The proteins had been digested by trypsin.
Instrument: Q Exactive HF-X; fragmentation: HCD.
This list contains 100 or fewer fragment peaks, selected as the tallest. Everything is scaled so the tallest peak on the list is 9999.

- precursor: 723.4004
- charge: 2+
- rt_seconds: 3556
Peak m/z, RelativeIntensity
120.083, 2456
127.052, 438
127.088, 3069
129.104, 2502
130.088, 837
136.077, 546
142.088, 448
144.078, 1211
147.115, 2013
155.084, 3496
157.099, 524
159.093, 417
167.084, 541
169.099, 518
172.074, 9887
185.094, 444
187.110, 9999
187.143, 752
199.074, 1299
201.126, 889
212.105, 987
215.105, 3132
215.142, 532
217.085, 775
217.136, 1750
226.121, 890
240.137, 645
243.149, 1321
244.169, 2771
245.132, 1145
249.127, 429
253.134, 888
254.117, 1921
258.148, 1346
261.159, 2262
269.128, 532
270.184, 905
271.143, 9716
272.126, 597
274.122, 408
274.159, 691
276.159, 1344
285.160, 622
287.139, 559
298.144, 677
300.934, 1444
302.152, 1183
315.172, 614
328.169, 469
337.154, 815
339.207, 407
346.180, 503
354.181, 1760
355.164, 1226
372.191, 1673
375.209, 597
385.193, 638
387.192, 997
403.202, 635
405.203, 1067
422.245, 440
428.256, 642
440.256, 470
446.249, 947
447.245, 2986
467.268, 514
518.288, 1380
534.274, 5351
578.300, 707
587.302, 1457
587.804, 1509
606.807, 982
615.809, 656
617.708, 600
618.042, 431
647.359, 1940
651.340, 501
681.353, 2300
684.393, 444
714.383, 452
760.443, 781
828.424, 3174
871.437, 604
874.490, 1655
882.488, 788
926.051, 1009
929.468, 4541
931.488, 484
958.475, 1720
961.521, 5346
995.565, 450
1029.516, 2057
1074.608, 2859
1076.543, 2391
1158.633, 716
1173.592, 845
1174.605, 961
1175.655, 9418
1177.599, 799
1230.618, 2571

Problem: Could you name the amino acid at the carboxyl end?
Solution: Residue: lysine (K).

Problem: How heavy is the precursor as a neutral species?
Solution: Using (m/z − 1.00728) × 2, the mass is 1444.786 Da.

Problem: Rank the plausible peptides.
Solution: NGVTLSNLLSWNK
Estimated confidence: 0.99

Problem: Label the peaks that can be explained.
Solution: y1 at 147.115 | y2 at 261.159 | y3 at 447.245 | y4 at 534.274 | y5 at 647.359 | y6 at 760.443 | y7 at 874.490 | y8 at 961.521 | y9 at 1074.608 | y10 at 1175.655 | b2 at 172.074 | b3 at 271.143 | b4 at 372.191 | y1-H2O at 129.104 | y1-NH3 at 130.088 | y10-NH3 at 1158.633 | b3-H2O at 253.134 | b3-NH3 at 254.117 | b4-H2O at 354.181 | b4-NH3 at 355.164 | b5-H2O at 467.268 | a2 at 144.078 | a3 at 243.149 | GVT-H2O internal at 240.137 | GVT internal at 258.148 | LSN internal at 315.172 | LSNL internal at 428.256 | Imm-W at 159.093